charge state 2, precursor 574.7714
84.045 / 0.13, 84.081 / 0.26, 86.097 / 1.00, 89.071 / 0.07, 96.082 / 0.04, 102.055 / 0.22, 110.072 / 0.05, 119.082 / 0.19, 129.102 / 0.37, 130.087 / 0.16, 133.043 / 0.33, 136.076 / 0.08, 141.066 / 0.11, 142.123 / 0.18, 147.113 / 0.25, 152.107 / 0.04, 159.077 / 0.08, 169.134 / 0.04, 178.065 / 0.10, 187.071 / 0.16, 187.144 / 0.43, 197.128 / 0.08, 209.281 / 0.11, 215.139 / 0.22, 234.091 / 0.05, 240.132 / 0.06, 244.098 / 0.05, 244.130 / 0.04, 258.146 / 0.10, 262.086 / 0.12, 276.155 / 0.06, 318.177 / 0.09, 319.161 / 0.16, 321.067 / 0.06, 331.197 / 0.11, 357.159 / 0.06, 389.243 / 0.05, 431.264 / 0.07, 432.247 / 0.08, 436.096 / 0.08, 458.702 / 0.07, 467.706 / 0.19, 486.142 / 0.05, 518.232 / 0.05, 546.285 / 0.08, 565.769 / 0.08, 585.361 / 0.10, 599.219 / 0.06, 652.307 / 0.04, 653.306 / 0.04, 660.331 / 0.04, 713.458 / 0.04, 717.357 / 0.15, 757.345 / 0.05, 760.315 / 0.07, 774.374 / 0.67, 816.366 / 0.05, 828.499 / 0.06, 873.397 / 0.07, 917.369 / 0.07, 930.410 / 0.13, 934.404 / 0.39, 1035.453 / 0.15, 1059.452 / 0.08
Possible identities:
- ITC[Carbamidomethyl]GGNNIGDK | 0.99
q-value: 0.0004; Precursor neutral mass: 1147.528 Da
Assignments: 84.081 immonium K-NH3, 86.097 immonium L/I, 129.102 y1-H2O, 130.087 y1-NH3, 133.043 immonium C(cam), 147.113 y1, 187.144 a2, 197.128 b2-H2O, 215.139 b2, 234.091 int(TC[Carbamidomethyl]-CO), 244.130 y2-H2O, 262.086 int(TC[Carbamidomethyl]), 319.161 y3, 357.159 b3-H2O, 432.247 y4, 458.702 y9-H2O 2+, 467.706 y9 2+, 518.232 y10 2+, 546.285 y5, 565.769 precursor-H2O 2+, 660.331 y6, 717.357 y7, 757.345 y8-NH3, 774.374 y8, 934.404 y9, 1035.453 y10

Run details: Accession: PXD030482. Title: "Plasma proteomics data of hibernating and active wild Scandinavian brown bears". Sample organism: Ursus arctos arctos. Experimental condition: material: blood plasma (EDTA); extract: 50K MWCO filter permeate. The peptides come from proteins digested with trypsin. Peptides were fragmented with HCD and the spectra were recorded on Q Exactive HF.